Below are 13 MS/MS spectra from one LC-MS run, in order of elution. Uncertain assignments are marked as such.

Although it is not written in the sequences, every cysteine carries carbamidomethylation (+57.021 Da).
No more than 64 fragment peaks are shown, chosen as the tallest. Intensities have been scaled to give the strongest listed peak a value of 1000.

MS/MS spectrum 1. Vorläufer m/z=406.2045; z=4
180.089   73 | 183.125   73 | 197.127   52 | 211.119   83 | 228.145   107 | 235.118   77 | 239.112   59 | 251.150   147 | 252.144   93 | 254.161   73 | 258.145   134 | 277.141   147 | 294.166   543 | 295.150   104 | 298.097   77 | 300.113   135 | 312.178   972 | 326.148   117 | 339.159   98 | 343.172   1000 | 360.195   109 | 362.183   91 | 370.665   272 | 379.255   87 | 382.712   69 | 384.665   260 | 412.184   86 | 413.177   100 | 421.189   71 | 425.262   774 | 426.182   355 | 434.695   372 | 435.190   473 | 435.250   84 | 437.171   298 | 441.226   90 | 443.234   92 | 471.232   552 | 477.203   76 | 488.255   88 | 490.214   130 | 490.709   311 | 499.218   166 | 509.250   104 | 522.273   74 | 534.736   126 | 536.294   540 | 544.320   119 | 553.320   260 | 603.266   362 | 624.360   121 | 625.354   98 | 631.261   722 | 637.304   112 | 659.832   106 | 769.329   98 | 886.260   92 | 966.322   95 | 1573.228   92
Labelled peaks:
  312.18 y2 +HR
  425.26 y3 +L
  553.32 y4 +Q
  624.36 y5 +A
  228.15 b2 +RA
  343.17 b3 +D
  471.23 b4 +Q
  631.26 b5 +C
  384.67 b6(2+) +H
  435.19 b7(2+) +T
  499.22 b8(2+) +Q
  534.74 b9(2+) +A
  294.17 y2-H2O
  295.15 y2-NH3
  536.29 y4-NH3
  211.12 b2-NH3
  326.15 b3-NH3
  426.18 b7-H2O(2+)
  490.21 b8-H2O(2+)
  490.71 b8-NH3(2+)
  443.23 a4
  603.27 a5
  239.11 int. HT
  251.15 int. LH
  298.10 int. CH
Candidate peptides:
  RADQCHTQAQLHR isolated at M+1 | 90%
Theoretical neutral mass: 1619.7699 Da | Neutral mass: 1620.789 Da (M+1 peak)

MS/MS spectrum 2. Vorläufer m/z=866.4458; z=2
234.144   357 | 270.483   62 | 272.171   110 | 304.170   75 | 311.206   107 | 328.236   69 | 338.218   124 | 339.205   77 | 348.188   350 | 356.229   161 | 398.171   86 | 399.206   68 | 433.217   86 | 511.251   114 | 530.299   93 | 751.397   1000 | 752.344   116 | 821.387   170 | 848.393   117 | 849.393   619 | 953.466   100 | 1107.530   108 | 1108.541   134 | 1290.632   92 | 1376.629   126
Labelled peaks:
  234.14 y2 +SK
  348.19 y3 +N
  511.25 y4 +Y
  953.47 y8
  356.23 b3 +KLN
  338.22 b3-H2O
  339.21 b3-NH3
  328.24 a3
Candidate peptides:
  KLNPSHTDVDLYNSK isolated at M+1 | 90%
Theoretical neutral mass: 1729.8635 Da | Neutral mass: 1730.877 Da (M+1 peak)

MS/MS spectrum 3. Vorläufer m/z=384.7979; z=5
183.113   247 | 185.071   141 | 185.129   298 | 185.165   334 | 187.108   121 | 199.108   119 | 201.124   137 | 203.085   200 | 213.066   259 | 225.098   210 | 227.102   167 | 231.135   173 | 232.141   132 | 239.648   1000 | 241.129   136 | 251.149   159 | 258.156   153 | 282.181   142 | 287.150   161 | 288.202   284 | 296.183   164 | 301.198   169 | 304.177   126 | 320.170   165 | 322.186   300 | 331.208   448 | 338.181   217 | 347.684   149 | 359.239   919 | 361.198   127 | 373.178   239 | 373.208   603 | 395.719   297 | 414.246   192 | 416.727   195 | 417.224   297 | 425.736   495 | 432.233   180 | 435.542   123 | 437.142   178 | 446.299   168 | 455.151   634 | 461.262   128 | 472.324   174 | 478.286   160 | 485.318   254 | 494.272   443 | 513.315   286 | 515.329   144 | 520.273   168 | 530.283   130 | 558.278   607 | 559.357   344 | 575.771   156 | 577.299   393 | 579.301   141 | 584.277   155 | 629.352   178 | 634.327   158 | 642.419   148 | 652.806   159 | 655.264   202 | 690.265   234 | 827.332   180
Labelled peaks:
  478.29 y3 +FRR
  239.65 y3(2+)
  425.74 y6(2+) +TRD
  584.28 y9(2+) +SDD
  652.81 y10(2+) +H
  435.54 y10(3+)
  203.09 b2 +MA
  461.26 y3-NH3
  231.14 y3-NH3(2+)
  416.73 y6-H2O(2+)
  417.22 y6-NH3(2+)
  575.77 y9-NH3(2+)
  185.07 b2-H2O
  320.17 int. SLH-H2O
  338.18 int. SLH
  455.15 int. HSDD
Candidate peptides:
  MALVSLHSDDTRDFRR isolated at M+1 | 65%
Neutral mass: 1918.953 Da (M+1 peak)

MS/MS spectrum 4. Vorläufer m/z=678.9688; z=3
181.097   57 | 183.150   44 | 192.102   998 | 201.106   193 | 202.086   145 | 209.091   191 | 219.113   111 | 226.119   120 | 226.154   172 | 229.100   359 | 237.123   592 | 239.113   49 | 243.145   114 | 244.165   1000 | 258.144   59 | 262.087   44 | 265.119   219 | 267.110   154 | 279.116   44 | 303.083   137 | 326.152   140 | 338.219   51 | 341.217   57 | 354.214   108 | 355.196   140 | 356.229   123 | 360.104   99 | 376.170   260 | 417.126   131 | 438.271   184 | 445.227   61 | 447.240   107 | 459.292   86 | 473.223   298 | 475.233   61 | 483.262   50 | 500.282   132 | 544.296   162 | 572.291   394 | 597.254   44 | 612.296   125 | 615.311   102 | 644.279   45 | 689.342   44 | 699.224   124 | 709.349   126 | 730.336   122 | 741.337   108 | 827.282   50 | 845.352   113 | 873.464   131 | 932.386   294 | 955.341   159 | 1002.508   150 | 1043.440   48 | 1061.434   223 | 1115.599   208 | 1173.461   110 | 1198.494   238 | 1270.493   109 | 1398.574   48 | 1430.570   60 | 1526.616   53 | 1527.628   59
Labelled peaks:
  244.17 y2 +PK
  500.28 y4 +QQ
  615.31 y5 +D
  730.34 y6 +D
  845.35 y7 +D
  932.39 y8 +S
  1061.43 y9 +E
  1198.49 y10 +H
  265.12 b2 +YT
  226.15 y2-H2O
  354.21 y3-H2O
  355.20 y3-NH3
  483.26 y4-NH3
  237.12 a2
  326.15 int. PPM
  376.17 int. PMF
  473.22 int. PPMF
  475.23 int. PMFV
  572.29 int. PPMFV
  612.30 int. PMFVH
  709.35 int. PPMFVH
  741.34 int. PMFVHE
Candidate peptides:
  YTPPMFVHESDDDQQPK isolated at M+1 | 99%
Theoretical neutral mass: 2032.8837 Da | Neutral mass: 2033.885 Da (M+1 peak)

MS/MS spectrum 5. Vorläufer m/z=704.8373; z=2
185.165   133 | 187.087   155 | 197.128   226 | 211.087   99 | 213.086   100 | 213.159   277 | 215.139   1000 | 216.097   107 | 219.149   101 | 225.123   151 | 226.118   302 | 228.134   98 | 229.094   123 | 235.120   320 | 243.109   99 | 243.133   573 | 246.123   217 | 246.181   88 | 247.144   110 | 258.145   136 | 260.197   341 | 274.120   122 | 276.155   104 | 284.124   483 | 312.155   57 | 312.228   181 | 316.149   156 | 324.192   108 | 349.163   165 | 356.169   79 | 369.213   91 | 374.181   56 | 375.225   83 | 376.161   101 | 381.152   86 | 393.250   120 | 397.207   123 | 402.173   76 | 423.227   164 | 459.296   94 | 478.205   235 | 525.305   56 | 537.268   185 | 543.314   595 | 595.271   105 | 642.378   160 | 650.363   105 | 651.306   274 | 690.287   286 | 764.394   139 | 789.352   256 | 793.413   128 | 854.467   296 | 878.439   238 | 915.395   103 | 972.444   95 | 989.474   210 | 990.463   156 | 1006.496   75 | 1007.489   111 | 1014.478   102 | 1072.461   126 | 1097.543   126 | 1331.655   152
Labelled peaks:
  276.16 y2 +EK
  423.23 y3 +F
  537.27 y4 +N
  651.31 y5 +N
  764.39 y6 +L
  878.44 y7 +N
  1006.50 y8 +Q
  216.10 b3 +AGS
  402.17 b4 +W
  258.15 y2-H2O
  989.47 y8-NH3
  374.18 a4
Candidate peptides:
  AGSWQNLNNFEK isolated at M+1 | 99%
Theoretical neutral mass: 1406.6579 Da | Neutral mass: 1407.660 Da (M+1 peak)

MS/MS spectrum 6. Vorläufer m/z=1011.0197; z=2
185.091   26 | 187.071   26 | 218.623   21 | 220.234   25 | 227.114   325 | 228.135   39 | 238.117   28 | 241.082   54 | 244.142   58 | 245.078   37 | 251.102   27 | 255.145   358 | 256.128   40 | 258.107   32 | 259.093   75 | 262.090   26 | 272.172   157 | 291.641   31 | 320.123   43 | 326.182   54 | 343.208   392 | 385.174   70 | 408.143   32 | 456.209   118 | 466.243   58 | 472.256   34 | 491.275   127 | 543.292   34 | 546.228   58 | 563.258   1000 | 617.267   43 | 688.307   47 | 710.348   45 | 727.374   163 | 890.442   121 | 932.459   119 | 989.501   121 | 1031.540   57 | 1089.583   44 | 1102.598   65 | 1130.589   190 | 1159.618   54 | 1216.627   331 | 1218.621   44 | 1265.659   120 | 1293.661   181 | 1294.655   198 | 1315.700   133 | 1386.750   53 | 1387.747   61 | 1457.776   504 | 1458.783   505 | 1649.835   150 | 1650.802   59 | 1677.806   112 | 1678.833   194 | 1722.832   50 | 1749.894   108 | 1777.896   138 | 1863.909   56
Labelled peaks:
  272.17 y2 +PR
  343.21 y3 +A
  472.26 y4 +E
  543.29 y5 +A
  727.37 y7 +PS
  890.44 y8 +Y
  989.50 y9 +V
  1159.62 y11 +AV
  1216.63 y12 +G
  1315.70 y13 +V
  1386.75 y14 +A
  1457.78 y15 +A
  244.14 b2 +SR
  563.26 b5 +FGD
  932.46 b10
  1031.54 b11 +V
  1130.59 b12 +V
  1293.66 b13 +Y
  1677.81 b17
  255.15 y2-NH3
  326.18 y3-NH3
  710.35 y7-NH3
  227.11 b2-NH3
  546.23 b5-NH3
  617.27 b6-NH3
  688.31 b7-NH3
  1102.60 a12
  1265.66 a13
  1649.84 a17
  185.09 int. PS
  187.07 int. DA
  228.14 int. AVG
  238.12 int. PSA-H2O
  256.13 int. PSA
  258.11 int. DAA
  320.12 int. FGD
  385.17 int. PSAE
  456.21 int. PSAEA
  1294.66 b13+i
  1387.75 y14+i
  1458.78 y15+i
Candidate peptides:
  SRFGDAAVGAVVYPSAEAPR isolated at M+1 | 99%
Theoretical neutral mass: 2019.0174 Da | Neutral mass: 2020.025 Da (M+1 peak)

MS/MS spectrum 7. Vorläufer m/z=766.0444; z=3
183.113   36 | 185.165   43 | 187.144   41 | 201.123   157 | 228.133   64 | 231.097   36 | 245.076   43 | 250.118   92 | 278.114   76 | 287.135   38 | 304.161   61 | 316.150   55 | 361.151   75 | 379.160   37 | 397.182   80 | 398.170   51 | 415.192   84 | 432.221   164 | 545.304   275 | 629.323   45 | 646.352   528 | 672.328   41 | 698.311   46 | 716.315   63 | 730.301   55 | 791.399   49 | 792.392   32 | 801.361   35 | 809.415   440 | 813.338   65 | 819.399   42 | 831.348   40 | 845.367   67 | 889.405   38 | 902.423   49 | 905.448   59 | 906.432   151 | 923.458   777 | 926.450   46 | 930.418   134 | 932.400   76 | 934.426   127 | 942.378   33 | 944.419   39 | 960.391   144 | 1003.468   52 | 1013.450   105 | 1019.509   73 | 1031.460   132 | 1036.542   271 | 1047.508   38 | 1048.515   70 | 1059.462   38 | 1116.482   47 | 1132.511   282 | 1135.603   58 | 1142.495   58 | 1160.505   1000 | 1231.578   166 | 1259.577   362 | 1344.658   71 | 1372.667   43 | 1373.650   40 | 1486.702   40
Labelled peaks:
  304.16 y2 +ER
  432.22 y3 +Q
  545.30 y4 +I
  646.35 y5 +T
  809.42 y6 +Y
  923.46 y7 +N
  1036.54 y8 +I
  1135.60 y9 +V
  201.12 b2 +SL
  316.15 b3 +D
  672.33 b6 +EAR
  930.42 b8 +EE
  1031.46 b9 +T
  1160.51 b10 +E
  1259.58 b11 +V
  1372.67 b12 +I
  1486.70 b13 +N
  287.14 y2-NH3
  415.19 y3-NH3
  629.32 y5-NH3
  791.40 y6-H2O
  792.39 y6-NH3
  905.45 y7-H2O
  906.43 y7-NH3
  1019.51 y8-NH3
  183.11 b2-H2O
  1013.45 b9-H2O
  1142.50 b10-H2O
  902.42 a8
  1003.47 a9
  1132.51 a10
  1231.58 a11
  1344.66 a12
  228.13 int. IN
  231.10 int. ET
  245.08 int. DE
  250.12 int. NY-CO
  278.11 int. NY
  361.15 int. NYT-H2O
  379.16 int. NYT
Candidate peptides:
  SLDEAREETEVINYTIQER isolated at M+1 | 99%
Theoretical neutral mass: 2294.1026 Da | Neutral mass: 2295.111 Da (M+1 peak)

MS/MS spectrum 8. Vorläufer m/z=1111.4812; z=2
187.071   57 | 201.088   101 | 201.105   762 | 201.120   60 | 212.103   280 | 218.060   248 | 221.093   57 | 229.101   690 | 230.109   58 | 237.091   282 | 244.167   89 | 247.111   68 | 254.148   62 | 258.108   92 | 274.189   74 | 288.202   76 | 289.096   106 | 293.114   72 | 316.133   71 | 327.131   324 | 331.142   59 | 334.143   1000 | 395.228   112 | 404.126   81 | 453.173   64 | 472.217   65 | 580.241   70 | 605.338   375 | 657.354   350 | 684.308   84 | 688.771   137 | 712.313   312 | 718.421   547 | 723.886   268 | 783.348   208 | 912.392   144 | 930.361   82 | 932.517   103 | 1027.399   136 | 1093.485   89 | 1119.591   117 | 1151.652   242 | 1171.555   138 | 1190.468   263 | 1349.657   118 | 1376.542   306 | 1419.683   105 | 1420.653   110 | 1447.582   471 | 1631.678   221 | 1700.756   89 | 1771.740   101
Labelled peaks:
  274.19 y2 +VR
  605.34 y5 +PAY
  718.42 y6 +L
  932.52 y8 +VD
  1419.68 y13
  218.06 b2 +CG
  289.10 b3 +A
  404.13 b4 +D
Candidate peptides:
  CGADPNDAADDADVDLPAYVR isolated at M+2 | 85%
Theoretical neutral mass: 2218.9437 Da | Neutral mass: 2220.948 Da (M+2 peak)

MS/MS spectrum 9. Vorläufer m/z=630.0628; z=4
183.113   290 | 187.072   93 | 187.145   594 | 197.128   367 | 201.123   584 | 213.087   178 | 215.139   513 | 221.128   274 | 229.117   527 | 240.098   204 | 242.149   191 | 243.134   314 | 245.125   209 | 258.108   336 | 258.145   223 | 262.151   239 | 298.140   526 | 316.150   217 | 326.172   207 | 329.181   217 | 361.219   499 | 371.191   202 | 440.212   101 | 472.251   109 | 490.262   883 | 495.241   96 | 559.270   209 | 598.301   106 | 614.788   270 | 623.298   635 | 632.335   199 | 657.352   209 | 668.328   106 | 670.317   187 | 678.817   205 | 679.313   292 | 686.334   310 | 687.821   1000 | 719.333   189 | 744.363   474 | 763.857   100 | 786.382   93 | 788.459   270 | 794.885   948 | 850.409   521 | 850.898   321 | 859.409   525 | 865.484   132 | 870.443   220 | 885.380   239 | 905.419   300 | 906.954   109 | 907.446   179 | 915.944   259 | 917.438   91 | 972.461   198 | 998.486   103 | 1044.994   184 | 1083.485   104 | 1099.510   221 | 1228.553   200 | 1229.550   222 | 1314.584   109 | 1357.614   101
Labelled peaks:
  262.15 y2 +SR
  361.22 y3 +V
  490.26 y4 +E
  719.33 y6 +ND
  495.24 y8(2+) +NR
  559.27 y9(2+) +Q
  623.30 y10(2+) +Q
  687.82 y11(2+) +E
  744.36 y12(2+) +I
  794.89 y13(2+) +T
  859.41 y14(2+) +E
  915.94 y15(2+) +L
  229.12 b2 +LD
  316.15 b3 +S
  686.33 b7
  245.13 y2-NH3
  472.25 y4-H2O
  614.79 y10-NH3(2+)
  1357.61 y11-NH3
  678.82 y11-H2O(2+)
  679.31 y11-NH3(2+)
  850.41 y14-H2O(2+)
  850.90 y14-NH3(2+)
  298.14 b3-H2O
  668.33 b7-H2O
  201.12 a2
  187.15 int. TI-CO
  197.13 int. TI-H2O
  215.14 int. TI
  240.10 int. EQ-H2O
  242.15 int. LGA
  243.13 int. EL
  258.11 int. EQ
  258.15 int. SLG
  329.18 int. SLGA
  371.19 int. IEQ
Candidate peptides:
  LDSLGAELETIEQQNRNDEVSR isolated at M+1 | 99%
Theoretical neutral mass: 2515.2150 Da | Neutral mass: 2516.222 Da (M+1 peak)

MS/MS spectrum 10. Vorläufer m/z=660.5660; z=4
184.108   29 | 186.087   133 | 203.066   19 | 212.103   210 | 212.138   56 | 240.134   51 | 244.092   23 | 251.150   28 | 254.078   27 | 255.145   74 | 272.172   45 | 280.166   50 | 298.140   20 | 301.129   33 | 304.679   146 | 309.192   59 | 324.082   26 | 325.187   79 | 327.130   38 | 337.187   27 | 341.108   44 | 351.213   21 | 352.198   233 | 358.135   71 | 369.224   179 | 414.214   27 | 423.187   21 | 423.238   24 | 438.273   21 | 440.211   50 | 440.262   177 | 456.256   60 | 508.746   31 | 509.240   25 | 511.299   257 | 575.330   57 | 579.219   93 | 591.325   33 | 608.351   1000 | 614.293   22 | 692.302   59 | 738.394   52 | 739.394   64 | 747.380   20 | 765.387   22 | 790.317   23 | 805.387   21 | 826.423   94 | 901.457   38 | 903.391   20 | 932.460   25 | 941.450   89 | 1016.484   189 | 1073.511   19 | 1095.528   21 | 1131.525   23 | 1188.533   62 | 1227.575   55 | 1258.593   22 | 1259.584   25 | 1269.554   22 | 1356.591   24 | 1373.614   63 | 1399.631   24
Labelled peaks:
  272.17 y2 +PR
  369.22 y3 +P
  440.26 y4 +A
  511.30 y5 +A
  608.35 y6 +P
  304.68 y6(2+)
  739.39 y7 +M
  826.42 y8 +S
  941.45 y9 +D
  186.09 b2 +NA
  358.14 b4 +GD
  932.46 b9
  1095.53 b10 +Y
  1258.59 b11 +Y
  1373.61 b12 +D
  255.15 y2-NH3
  351.21 y3-H2O
  352.20 y3-NH3
  423.24 y4-NH3
  591.33 y6-NH3
  341.11 b4-NH3
  1356.59 b12-NH3
  184.11 int. PN-CO
  203.07 int. DS
  212.10 int. PN
  240.13 int. PAA
  244.09 int. AGD
  251.15 int. LH
  301.13 int. HY
  325.19 int. PNI
  327.13 int. DPN
  337.19 int. PAAP
  414.21 int. LHY
  438.27 int. PNIL
  440.21 int. DPNI
  575.33 int. PNILH
  579.22 int. HYYD
  738.39 int. PNILHY
Candidate peptides:
  NAGDPNILHYYDPNIDSMPAAPPR isolated at M+1 | 90%
  NAGDPNILHYYDPN[Deamidated]IDSMPAAPPR | 5%
The extra dalton could be deamidation or an isotope peak.
Theoretical neutral mass: 2637.2282 Da | Neutral mass: 2638.235 Da (M+1 peak)

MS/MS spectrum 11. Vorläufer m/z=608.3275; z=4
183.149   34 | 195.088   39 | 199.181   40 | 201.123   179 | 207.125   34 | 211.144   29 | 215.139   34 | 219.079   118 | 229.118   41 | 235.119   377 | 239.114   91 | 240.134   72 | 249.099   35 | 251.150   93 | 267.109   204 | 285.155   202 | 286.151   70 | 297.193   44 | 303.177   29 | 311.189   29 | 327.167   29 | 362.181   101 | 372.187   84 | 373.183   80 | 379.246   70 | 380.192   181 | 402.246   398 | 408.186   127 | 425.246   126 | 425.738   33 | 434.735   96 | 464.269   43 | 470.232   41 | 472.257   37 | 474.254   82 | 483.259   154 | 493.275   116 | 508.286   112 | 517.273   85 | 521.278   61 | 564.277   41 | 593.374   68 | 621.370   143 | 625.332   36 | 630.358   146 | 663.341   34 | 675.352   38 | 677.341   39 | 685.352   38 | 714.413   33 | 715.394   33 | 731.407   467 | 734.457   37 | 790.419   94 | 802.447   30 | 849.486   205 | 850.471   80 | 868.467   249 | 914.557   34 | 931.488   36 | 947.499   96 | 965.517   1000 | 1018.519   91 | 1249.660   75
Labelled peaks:
  303.18 y2 +QR
  402.25 y3 +V
  517.27 y4 +D
  630.36 y5 +L
  731.41 y6 +T
  868.47 y7 +H
  434.74 y7(2+)
  965.52 y8 +P
  483.26 y8(2+)
  1249.66 y11 +GNL
  625.33 y11(2+)
  379.25 b3 +KIH
  508.29 b4 +E
  621.37 b5 +L
  311.19 b5(2+)
  734.46 b6 +L
  849.49 b7 +D
  425.25 b7(2+)
  521.28 b14(3+)
  286.15 y2-NH3
  947.50 y8-H2O
  474.25 y8-H2O(2+)
  593.37 a5
  183.15 int. LP-CO
  201.12 int. SL
  207.13 int. PH-CO
  211.14 int. LP
  215.14 int. TL
  219.08 int. MS
  229.12 int. LD
  235.12 int. PH
  239.11 int. HT
  249.10 int. HE-H2O
  251.15 int. IH
  267.11 int. HE
  285.16 int. LGN
  362.18 int. IHE-H2O
  372.19 int. SLGN
  380.19 int. IHE
  493.28 int. IHEL
  564.28 int. PHTLD
Candidate peptides:
  KIHELLDMSLGNLPHTLDVQR isolated at M+1 | 95%
Theoretical neutral mass: 2428.2897 Da | Neutral mass: 2429.281 Da (M+1 peak)

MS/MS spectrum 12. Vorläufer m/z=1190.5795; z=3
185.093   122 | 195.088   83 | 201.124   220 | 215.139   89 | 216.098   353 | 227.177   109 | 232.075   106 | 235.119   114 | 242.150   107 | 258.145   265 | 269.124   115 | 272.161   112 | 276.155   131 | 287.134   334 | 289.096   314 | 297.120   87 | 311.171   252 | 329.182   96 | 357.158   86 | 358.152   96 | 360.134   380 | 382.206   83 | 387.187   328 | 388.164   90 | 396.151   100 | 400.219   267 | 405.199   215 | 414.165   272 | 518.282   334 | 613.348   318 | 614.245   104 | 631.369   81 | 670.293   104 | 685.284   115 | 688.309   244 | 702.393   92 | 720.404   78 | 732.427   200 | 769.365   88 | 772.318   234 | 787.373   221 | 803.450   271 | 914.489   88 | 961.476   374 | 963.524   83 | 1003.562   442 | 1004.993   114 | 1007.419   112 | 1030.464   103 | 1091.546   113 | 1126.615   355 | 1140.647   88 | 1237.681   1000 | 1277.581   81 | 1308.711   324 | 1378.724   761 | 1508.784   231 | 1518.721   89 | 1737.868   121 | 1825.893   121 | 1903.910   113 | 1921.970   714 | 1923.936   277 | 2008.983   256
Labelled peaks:
  276.16 y2 +EK
  405.20 y3 +E
  518.28 y4 +L
  631.37 y5 +L
  803.45 y7 +AT
  1003.56 y9 +SL
  1237.68 y11 +PH
  1308.71 y12 +A
  1508.78 y14 +AE
  1737.87 y17 +GGD
  1921.97 y19 +PS
  961.48 y19(2+)
  2008.98 y20 +S
  1004.99 y20(2+)
  201.12 b2 +IS
  329.18 b3 +Q
  400.22 b4 +A
  688.31 b6 +CQ
  787.37 b7 +V
  258.15 y2-H2O
  387.19 y3-H2O
  613.35 y5-H2O
  311.17 b3-H2O
  382.21 b4-H2O
  670.29 b6-H2O
  769.37 b7-H2O
  185.09 int. SP
  215.14 int. TL
  216.10 int. SQ
  227.18 int. LL
  232.08 int. AC
  235.12 int. PH
  242.15 int. LQ
  269.12 int. SQA-H2O
  272.16 int. SAL
  287.13 int. SQA
  289.10 int. CQ
  360.13 int. QAC
  388.16 int. CQV
  414.17 int. PSGGD
Candidate peptides:
  ISQACQVCTLQSALSPSGGDAEAPHSLATLLEEK isolated at M+1 | 90%
  ISQACQVCTLQ[Deamidated]SALSPSGGDAEAPHSLATLLEEK | 5%
The extra dalton could be deamidation or an isotope peak.
Theoretical neutral mass: 3567.7185 Da | Neutral mass: 3568.717 Da (M+1 peak)

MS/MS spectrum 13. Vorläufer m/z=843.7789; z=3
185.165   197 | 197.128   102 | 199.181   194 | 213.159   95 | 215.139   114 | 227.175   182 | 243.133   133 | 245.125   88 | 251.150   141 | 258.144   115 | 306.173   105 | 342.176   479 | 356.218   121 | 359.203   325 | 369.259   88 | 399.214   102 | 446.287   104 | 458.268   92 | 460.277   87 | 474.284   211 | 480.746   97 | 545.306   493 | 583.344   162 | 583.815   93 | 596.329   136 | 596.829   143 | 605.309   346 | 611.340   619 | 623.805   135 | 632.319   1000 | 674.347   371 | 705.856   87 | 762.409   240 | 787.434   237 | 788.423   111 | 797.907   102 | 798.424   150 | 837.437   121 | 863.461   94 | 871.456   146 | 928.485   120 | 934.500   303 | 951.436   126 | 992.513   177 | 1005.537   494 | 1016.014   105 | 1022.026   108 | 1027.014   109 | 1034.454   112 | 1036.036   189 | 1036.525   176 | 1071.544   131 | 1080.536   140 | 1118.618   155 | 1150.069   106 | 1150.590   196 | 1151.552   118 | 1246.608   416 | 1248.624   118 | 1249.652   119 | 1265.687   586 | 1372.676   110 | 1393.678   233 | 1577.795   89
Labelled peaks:
  359.20 y3 +PSR
  458.27 y4 +V
  545.31 y5 +S
  674.35 y6 +E
  787.43 y7 +L
  934.50 y8 +F
  1005.54 y9 +A
  1118.62 y10 +I
  1265.69 y11 +F
  1016.01 y17(2+)
  1080.54 y18(2+) +E
  213.16 b2 +VL
  369.26 b3 +R
  762.41 b6 +ETY
  863.46 b7 +T
  632.32 b10(2+) +RED
  705.86 b11(2+) +F
  797.91 b13(2+) +IA
  871.46 b14(2+) +F
  992.51 b16(2+) +LE
  1036.04 b17(2+) +S
  245.13 y2-NH3
  342.18 y3-NH3
  1071.54 y18-H2O(2+)
  1150.07 y19-NH3(2+)
  1246.61 b10-NH3
  623.81 b10-NH3(2+)
  1393.68 b11-NH3
  1577.80 b13-NH3
  1027.01 b17-H2O(2+)
  185.17 a2
  837.44 precursor-H2O(3+)
  197.13 int. VP
  215.14 int. LE-CO
  243.13 int. LE
Candidate peptides:
  VLRETYTREDFIAFLESVPSR isolated at M+1 | 99%
Theoretical neutral mass: 2527.3071 Da | Neutral mass: 2528.315 Da (M+1 peak)

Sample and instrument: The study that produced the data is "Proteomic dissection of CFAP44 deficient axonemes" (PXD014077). This one is from Leishmania mexicana MHOM/GT/2001/U1103. The sample: strain: MHOM/GT/2001/U1103 Cas9 T7; material: flagellar skeletons (axonemes) of promastigotes; genotype: parental (Cas9 T7); extract: detergent- and salt-insoluble flagellar skeleton fraction. Proteolysis was carried out with trypsin. Instrument = Q Exactive; fragmentation = HCD.